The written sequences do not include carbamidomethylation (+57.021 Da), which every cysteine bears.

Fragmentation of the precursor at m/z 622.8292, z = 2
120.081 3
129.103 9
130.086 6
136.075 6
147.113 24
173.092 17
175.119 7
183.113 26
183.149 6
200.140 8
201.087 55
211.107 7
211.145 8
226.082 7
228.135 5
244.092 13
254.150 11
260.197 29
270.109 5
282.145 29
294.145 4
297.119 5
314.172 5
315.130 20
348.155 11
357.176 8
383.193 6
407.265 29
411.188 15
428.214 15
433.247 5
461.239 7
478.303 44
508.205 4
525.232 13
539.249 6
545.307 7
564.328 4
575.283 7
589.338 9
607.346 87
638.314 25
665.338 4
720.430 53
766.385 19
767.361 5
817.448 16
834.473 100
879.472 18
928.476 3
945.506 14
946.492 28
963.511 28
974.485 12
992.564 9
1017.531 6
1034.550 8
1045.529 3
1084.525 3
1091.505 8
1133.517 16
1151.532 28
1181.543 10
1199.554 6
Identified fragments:
147.11  y1
260.20  y2
407.27  y3
478.30  y4
607.35  y5
720.43  y6
834.47  y7
963.51  y8
1034.55  y9
211.11  b2
282.15  b3
411.19  b4
525.23  b5
638.31  b6
767.36  b7
129.10  y1-H2O
130.09  y1-NH3
589.34  y5-H2O
817.45  y7-NH3
945.51  y8-H2O
946.49  y8-NH3
1017.53  y9-NH3
508.21  b5-NH3
183.11  a2
254.15  a3
383.19  a4
173.09  AE-CO internal
200.14  NI-CO internal
201.09  AE internal
226.08  EN-H2O internal
228.14  NI internal
244.09  EN internal
297.12  AEN-H2O internal
314.17  IEA internal
315.13  AEN internal
348.16  EAF internal
357.18  ENI internal
428.21  AENI internal
461.24  IEAF internal
120.08  imm. F
Candidates, best first:
1. [-17.0265]-QVAENIEAFLK, probability 99%
Calculated monoisotopic mass: 1243.6449 Da | Precursor mass error: -0.8 ppm | Bond coverage: 9 of 10 | Source protein: Uncharacterized protein LOC113496853 (LOC113496853, A0A7E5VUK9) | Protein positions: 280-290 | Precursor neutral mass: 1243.644 Da

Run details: The study's record names Spodoptera frugiperda and Trichoplusia ni. Peptides were generated by digestion with trypsin. These are deconvoluted peaks, so an ion of higher charge, the precursor included, can appear at its 1+ m/z.